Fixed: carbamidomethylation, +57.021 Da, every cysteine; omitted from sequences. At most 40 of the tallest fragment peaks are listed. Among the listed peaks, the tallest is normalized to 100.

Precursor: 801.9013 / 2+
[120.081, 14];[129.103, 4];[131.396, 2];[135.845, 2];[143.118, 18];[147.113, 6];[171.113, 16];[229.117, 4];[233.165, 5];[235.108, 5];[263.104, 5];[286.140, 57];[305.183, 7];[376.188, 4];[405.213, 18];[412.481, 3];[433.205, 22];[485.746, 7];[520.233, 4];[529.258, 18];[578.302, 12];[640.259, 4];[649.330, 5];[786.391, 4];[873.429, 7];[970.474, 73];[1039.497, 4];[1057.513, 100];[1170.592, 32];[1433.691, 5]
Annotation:
| m/z | ion |
|---|---|
| 147.113 | y1 +K |
| 305.183 | y3 +GT |
| 578.302 | y5 +CI |
| 649.330 | y6 +A |
| 786.391 | y7 +H |
| 873.429 | y8 +S |
| 970.474 | y9 +P |
| 485.746 | y9++ |
| 1057.513 | y10 +S |
| 529.258 | y10++ |
| 1170.592 | y11 +I |
| 171.113 | b2 +GL |
| 286.140 | b3 +D |
| 433.205 | b4 +F |
| 129.103 | y1-H2O |
| 1039.497 | y10-H2O |
| 143.118 | a2 |
| 405.213 | a4 |
| 229.117 | internal-LD |
| 235.108 | internal-DF-CO |
| 263.104 | internal-DF |
| 376.188 | internal-LDF |
| 120.081 | imm F |
Assignment: GLDFISPSHACIGTK, very high, 99%
Formula: C70H111N19O22S
Mass error: +0.5 ppm
Intensity explained: 95%
Bond coverage: 11 of 14
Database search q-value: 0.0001
Order not shown by the fragments: G1-L2, C11-I12, G13-T14

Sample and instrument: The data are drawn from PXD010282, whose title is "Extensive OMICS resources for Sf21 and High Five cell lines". Organisms in this study: Spodoptera frugiperda and Trichoplusia ni. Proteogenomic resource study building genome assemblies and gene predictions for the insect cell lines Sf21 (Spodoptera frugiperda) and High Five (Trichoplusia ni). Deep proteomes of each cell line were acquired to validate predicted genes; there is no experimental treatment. Conditions of this sample: strain: High Five; material: cells; extract: tryptic peptides, high pH reversed-phase prefractionated; method: MaxQuant Andromeda peak list, HCD FTMS. The digestion used trypsin. Fragment m/z values are singly charged equivalents where a charge could be assigned, and as recorded otherwise.